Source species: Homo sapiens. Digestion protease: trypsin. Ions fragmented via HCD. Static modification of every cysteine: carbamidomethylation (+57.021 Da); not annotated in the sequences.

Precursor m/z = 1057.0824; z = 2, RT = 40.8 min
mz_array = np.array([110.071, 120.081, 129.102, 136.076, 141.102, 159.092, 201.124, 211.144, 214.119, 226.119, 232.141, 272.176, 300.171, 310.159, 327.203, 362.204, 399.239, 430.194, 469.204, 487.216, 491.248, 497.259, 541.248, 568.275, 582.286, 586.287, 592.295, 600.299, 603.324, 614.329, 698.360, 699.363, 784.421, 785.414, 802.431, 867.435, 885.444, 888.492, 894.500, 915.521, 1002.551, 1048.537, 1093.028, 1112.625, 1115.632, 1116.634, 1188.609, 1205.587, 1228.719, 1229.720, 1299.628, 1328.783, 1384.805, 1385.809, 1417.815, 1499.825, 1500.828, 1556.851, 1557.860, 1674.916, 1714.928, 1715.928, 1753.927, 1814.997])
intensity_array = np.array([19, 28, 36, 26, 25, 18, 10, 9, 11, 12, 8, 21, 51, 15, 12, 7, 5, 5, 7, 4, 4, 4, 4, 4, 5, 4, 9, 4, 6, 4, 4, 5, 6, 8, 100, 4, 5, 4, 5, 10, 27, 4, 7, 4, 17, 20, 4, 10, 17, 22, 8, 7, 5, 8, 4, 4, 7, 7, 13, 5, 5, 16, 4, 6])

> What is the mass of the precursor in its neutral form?
With 1.00728 as the proton mass, (m/z − 1.00728) × 2 = 2112.150 Da.

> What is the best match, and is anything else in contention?
LWVGTGN(+0.98)GVIISIPLTETNK
Certainty: high, 95%
Alternative assignments: none close

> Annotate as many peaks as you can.
129.102: y1-H2O, 159.092: W immonium, 201.124: internal IS, 211.144: internal IP, 272.176: a2, 300.171: b2, 362.204: y3, 399.239: b3, 491.248: y4, 592.295: y5, 614.329: b6, 784.421: y7-H2O, 785.414: y7-NH3, 802.431: y7, 867.435: b9-H2O, 885.444: b9, 915.521: y8, 1002.551: y9, 1115.632: y10, 1116.634: y10 iso1, 1228.719: y11, 1229.720: y11 iso1, 1384.805: y13, 1385.809: y13 iso1, 1499.825: y14, 1500.828: y14 iso1, 1556.851: y15, 1557.860: y15 iso1, 1714.928: y17

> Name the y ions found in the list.
y3, y4, y5, y7, y8, y9, y10, y11, y13, y14, y15 and y17.

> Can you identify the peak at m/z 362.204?
The peak at m/z 362.204 is assigned to y3, which represents the last 3 residues (TNK), charge 1+.